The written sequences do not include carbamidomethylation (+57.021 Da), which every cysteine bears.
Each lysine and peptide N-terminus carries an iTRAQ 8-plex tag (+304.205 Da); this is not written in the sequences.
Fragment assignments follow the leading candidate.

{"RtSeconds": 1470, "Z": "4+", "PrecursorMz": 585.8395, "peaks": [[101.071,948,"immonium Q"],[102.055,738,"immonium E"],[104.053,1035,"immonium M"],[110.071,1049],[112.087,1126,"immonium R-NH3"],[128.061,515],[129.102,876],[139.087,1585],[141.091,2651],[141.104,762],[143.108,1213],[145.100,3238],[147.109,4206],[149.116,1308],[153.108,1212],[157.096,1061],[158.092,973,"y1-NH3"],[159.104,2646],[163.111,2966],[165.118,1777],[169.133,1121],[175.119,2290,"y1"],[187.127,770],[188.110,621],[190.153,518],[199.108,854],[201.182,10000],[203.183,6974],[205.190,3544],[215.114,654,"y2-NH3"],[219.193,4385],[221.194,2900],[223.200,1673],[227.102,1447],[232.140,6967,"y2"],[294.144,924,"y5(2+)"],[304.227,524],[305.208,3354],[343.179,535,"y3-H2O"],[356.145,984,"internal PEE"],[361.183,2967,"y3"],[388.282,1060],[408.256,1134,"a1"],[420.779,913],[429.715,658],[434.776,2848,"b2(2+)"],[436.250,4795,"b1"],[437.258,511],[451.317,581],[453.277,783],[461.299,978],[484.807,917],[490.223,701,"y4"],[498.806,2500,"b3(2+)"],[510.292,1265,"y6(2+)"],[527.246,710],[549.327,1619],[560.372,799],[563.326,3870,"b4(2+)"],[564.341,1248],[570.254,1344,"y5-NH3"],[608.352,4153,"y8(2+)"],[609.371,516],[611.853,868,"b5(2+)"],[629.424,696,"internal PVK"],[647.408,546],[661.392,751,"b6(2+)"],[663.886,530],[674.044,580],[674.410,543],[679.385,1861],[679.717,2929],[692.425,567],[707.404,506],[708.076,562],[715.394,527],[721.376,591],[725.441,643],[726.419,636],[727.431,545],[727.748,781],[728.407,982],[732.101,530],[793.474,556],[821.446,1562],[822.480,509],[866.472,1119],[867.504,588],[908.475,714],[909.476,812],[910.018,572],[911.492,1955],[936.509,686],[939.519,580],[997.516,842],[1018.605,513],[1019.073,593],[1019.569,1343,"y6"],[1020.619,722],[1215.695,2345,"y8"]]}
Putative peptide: MKQEPVKPEEGR (confident, 99%)
Mods: only the fixed ones; Chemical formula: C81[13C]21H174N27[15N]3O29S; Precursor error: -4.7 ppm; Explained intensity: 32%; Cleavages seen: 11 of 11; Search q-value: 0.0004; Precursor neutral mass: 2339.329 Da; Stretches of unproven order: none

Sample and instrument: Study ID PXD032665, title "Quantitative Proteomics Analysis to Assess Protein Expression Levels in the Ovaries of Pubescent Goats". The sample material stems from Capra hircus. Recorded for this sample: strain: Anhui white goat; material: ovary; itraq mix: prepubertal and pubertal ovaries. The proteins were cleaved with trypsin. The mass spectrometer was Q Exactive HF.